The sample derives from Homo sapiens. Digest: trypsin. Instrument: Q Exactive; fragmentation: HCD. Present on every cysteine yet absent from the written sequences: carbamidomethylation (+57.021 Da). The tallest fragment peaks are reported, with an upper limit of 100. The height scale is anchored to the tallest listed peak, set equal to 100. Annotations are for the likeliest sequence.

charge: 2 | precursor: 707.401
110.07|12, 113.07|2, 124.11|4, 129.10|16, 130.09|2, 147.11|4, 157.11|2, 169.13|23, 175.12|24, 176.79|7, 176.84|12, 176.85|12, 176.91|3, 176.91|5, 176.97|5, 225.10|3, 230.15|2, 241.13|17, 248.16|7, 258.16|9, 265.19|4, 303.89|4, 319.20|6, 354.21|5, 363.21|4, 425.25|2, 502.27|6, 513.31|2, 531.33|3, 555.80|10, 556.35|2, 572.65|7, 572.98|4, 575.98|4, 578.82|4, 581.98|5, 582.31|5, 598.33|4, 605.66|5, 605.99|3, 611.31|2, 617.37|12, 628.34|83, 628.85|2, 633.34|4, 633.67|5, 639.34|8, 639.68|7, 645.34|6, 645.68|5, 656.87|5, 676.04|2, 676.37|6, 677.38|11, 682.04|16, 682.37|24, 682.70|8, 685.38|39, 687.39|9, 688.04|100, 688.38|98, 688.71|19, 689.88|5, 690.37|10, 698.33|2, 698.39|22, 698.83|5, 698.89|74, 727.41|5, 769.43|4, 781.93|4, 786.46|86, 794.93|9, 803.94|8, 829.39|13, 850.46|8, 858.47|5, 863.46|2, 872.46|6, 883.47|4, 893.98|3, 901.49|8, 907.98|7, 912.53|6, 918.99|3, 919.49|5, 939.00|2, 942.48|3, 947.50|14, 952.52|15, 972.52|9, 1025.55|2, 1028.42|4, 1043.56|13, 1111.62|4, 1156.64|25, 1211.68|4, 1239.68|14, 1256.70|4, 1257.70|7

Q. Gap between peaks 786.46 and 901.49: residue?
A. Here the gap is 115.03, a match for aspartate (D) with its residue mass of 115.03.

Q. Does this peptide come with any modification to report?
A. The answer is no.

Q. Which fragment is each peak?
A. 157.11 (y1-H2O+); 175.12 (y1+); 241.13 (b2-NH3+); 258.16 (b2+); 354.21 (b3-NH3+); 425.25 (b4-NH3+); 502.27 (y5+); 513.31 (b5+); 578.82 (y12++); 611.31 (b6-NH3+); 628.34 (b6+); 656.87 (y13++); 687.39 (y7+); 698.39 (prec-H2O++); 698.89 (prec-NH3++); 727.41 (b7+); 769.43 (y8-NH3+); 786.46 (y8+); 883.47 (y9-H2O+); 901.49 (y9+); 912.53 (b9+); 952.52 (b10-NH3+); 972.52 (y10+); 1025.55 (y11-H2O+); 1043.56 (y11+); 1111.62 (b12+); 1156.64 (y12+); 1211.68 (a13+); 1239.68 (b13+)

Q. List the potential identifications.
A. TRLAADVGKGAAQR, 99%

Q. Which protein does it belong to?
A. ADP/ATP translocase 1 (SLC25A4, P12235), residues 139 to 152.

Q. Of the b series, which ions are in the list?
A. b2, b5, b6, b7, b9, b12 and b13.